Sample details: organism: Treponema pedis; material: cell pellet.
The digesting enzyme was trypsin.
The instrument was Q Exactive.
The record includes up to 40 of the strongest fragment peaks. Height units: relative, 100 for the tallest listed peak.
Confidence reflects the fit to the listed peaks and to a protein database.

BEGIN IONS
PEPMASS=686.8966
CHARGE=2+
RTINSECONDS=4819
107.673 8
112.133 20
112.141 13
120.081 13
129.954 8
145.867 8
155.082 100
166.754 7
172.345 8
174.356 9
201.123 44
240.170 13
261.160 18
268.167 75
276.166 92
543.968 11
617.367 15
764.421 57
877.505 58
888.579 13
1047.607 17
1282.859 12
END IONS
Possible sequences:
#1 DLPGIIFIIDTR, 0.45
#2 DLPGILFIIDTR, 0.45
I/L variants: identical fragment masses.
Measured neutral mass: 1371.779 Da
Assigned peaks for the leading candidate: y2+ (276.166); y7+ (877.505); y6+ (764.421); a2+ (201.123); y9+ (1047.607); F immonium (120.081)